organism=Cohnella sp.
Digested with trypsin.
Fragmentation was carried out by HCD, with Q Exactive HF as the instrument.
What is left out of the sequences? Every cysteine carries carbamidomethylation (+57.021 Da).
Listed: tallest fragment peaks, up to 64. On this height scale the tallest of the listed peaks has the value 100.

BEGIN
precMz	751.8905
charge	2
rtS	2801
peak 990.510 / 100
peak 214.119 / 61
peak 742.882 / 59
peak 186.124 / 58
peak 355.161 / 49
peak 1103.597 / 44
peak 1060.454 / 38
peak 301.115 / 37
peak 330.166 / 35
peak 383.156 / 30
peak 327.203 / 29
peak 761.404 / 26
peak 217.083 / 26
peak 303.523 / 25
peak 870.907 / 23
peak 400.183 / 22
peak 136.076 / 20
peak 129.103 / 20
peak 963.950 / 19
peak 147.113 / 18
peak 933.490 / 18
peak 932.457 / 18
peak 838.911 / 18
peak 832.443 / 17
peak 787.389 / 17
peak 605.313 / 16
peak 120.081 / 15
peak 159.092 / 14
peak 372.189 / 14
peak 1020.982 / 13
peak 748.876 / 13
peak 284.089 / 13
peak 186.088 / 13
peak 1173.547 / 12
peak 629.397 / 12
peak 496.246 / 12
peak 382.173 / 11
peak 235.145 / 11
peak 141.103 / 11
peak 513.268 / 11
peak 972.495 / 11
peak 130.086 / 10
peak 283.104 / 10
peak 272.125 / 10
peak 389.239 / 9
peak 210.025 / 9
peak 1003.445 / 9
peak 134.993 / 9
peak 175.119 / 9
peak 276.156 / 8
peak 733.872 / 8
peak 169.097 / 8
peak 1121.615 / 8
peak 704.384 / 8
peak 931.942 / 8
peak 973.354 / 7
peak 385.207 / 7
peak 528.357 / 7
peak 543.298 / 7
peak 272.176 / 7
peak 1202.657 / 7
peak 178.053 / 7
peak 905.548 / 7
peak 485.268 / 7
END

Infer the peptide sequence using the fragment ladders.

Precursor m/z 751.8905, charge 2+, neutral mass 1501.766 Da.

The y ions, taken from the C-terminus, build up from water plus a proton (19.018):
y1 147.113: +128.095 = K
y2 276.156: +129.043 = E
y3 389.239: +113.083 = L/I
y5 605.313: +216.074 = maybe D + T, or E + S; order not shown
y6 704.384: +99.071 = V
y7 761.404: +57.020 = G
y8 832.443: +71.039 = A
y9 933.490: +101.047 = T
y10 990.510: +57.020 = G
y11 1103.597: +113.087 = L/I
y12 1202.657: +99.060 = V
Gap between the last y ion and the whole peptide (MH+): 300.12 = maybe H + Y, or N + W; order not shown

b ladder, starting at 1.007 for a proton, read from the N-terminus:
b2 186.088: +185.081 = maybe A + N, or G + Q; order not shown
b3 301.115: +115.027 = D
b4 400.183: +99.068 = V
b5 513.268: +113.085 = L/I

Putting the steps together: [185.081]DVLGTAGV[216.074]LEK. This is not a full sequence. Any L could be I.

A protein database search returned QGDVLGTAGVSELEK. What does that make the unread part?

QG weighs 185.080, for the gap of 185.081.
SE weighs 216.075, for the gap of 216.074.
Total: 1501.762 Da calculated, 1501.766 Da from the precursor.

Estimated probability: 0.99
Assigned peaks: [(147.113, "y1"), (276.156, "y2"), (389.239, "y3"), (605.313, "y5"), (704.384, "y6"), (761.404, "y7"), (832.443, "y8"), (933.490, "y9"), (990.510, "y10"), (1103.597, "y11"), (1202.657, "y12"), (186.088, "b2"), (301.115, "b3"), (400.183, "b4"), (513.268, "b5"), (129.103, "y1-H2O"), (130.086, "y1-NH3"), (972.495, "y10-H2O"), (543.298, "y11-H2O²⁺"), (283.104, "b3-H2O"), (284.089, "b3-NH3"), (382.173, "b4-H2O"), (383.156, "b4-NH3"), (496.246, "b5-NH3"), (372.189, "a4"), (742.882, "prec-H2O²⁺"), (217.083, "int(SE)"), (272.125, "int(GDV)"), (330.166, "int(SEL)"), (385.207, "int(GDVL)")]